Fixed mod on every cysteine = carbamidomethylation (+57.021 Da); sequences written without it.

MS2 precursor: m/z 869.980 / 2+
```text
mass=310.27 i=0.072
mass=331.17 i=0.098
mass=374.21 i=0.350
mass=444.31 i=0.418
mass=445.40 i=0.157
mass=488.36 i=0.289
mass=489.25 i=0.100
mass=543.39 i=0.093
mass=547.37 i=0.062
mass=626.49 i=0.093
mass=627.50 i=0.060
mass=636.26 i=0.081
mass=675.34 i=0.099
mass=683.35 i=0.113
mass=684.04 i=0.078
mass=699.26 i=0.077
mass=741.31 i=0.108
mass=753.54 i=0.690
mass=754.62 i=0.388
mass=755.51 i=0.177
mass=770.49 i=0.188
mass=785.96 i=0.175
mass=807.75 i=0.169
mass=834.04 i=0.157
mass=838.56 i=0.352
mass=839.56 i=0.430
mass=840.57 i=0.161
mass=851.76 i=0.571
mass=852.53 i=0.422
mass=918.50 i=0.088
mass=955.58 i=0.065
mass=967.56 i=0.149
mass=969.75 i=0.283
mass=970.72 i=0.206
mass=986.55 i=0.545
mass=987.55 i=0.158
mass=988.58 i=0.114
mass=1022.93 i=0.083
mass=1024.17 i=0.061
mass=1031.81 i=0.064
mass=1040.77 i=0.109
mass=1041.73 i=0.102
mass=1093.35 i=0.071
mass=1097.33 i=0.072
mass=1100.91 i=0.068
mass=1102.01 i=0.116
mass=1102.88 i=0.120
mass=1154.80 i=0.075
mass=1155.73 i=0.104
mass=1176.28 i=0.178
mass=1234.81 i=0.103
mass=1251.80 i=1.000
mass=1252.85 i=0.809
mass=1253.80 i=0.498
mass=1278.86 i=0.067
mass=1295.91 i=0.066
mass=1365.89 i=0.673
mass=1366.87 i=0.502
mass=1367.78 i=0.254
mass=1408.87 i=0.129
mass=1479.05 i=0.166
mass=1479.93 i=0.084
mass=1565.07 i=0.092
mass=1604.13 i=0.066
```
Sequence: M[Oxidation]LINPNATDPLVLGVR, firm
Calculated monoisotopic mass: 1737.9447 Da | Bonds covered: 11 of 15 | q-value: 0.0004 | Precursor neutral mass: 1737.945 Da | Order taken from the database: M1-L2, T8-D9, P10-L11, G14-V15
Peaks accounted for:
  331.17 y3
  444.31 y4
  543.39 y5
  753.54 y7
  969.75 y9
  1040.77 y10
  1154.80 y11
  1251.80 y12
  626.49 y12(2+)
  1365.89 y13
  1479.05 y14
  374.21 b3
  488.36 b4
  770.49 b7
  986.55 b9
  1295.91 b12
  1408.87 b13
  1565.07 b15
  1234.81 y12-NH3
  1278.86 b12-NH3
  445.40 y4 iso1
  489.25 b4 iso1
  754.62 y7 iso1
  970.72 y9 iso1
  987.55 b9 iso1
  1252.85 y12 iso1
  1366.87 y13 iso1
  1479.93 y14 iso1

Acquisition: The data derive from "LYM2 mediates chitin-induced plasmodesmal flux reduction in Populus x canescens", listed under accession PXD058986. organism=Populus tremula x Populus alba. Experimental condition: strain: INRA 717-1B4; material: leaf; extract: chitin bead affinity pull-down, SDS-PAGE gel slice in-gel tryptic digest. The digest was prepared with trypsin. Instrument: LTQ Orbitrap Velos. Expect fragment mass errors of up to 0.5 m/z.